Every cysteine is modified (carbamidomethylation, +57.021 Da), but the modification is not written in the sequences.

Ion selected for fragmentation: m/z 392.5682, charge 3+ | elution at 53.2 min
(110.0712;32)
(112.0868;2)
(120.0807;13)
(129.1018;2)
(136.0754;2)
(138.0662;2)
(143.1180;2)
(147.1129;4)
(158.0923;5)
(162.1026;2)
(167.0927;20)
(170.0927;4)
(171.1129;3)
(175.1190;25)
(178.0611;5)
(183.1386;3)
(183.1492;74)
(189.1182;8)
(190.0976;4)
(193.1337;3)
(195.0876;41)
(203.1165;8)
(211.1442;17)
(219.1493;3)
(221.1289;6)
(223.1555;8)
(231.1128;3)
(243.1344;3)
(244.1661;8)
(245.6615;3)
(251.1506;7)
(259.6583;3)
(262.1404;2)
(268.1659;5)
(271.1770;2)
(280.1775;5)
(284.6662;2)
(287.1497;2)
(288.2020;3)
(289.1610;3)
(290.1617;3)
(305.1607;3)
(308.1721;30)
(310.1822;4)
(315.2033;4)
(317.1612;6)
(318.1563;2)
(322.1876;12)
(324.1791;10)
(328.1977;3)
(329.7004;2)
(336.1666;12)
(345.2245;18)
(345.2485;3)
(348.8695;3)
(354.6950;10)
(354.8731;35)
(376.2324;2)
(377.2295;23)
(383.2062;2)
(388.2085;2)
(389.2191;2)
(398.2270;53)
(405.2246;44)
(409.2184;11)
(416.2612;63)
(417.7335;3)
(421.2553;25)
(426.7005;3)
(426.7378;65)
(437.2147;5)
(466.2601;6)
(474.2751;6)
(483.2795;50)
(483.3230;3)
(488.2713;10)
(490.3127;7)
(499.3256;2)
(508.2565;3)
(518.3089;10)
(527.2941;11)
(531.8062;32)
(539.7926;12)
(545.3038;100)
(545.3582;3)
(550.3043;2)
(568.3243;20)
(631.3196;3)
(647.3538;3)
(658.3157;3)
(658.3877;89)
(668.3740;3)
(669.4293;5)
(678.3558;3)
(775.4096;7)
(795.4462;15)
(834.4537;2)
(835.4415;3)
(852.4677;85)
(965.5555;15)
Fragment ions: imm(H) 110.07, imm(R-NH3) 112.09, internal IG-CO 143.12, y1-NH3+ 158.09, internal GH-CO 167.09, internal IG 171.11, y1+ 175.12, a2+ 183.15, b2-H2O+ 193.13, internal GH 195.09, b2+ 211.14, internal HI-CO 223.16, internal IE 243.13, internal HI 251.15, b5++ 259.66, internal PIG 268.17, y2-NH3+ 271.18, y2+ 288.20, internal IGH 308.17, y3-NH3+ 328.20, y6++ 329.70, y3+ 345.22, y10+++ 354.87, y7-H2O++ 389.22, y7++ 398.23, internal PIGH 405.22, y4+ 416.26, y8-H2O++ 417.73, internal IGHI 421.26, y8++ 426.74, internal GHIE 437.21, y9-H2O++ 474.28, y9++ 483.28, a5+ 490.31, b5+ 518.31, y5-H2O+ 527.29, y10++ 531.81, y5+ 545.30, internal PIGHIE 647.35, y6+ 658.39, y7+ 795.45, y8-H2O+ 834.45, y8-NH3+ 835.44, y8+ 852.47, y9+ 965.56
Best hit: IPIGHIEAGLR
Conf.: confident, 99%
Mods: none
Mass error: +0.4 ppm
Bond coverage: 10 of 10
Source protein: UDP-N-acetylglucosamine 2-epimerase (non-hydrolyzing) (GQ588_14350, A0A857DL98)
Protein positions: 118-128
Organism: Dehalobacter restrictus

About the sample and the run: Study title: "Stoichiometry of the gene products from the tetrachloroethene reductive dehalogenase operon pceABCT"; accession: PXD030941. The biological material was derived from Dehalobacter restrictus. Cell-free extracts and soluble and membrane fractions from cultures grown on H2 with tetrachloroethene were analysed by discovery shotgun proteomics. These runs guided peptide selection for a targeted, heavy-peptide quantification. The sample was digested using trypsin. The instrument in this experiment was Orbitrap Exploris 480; ions were fragmented by HCD.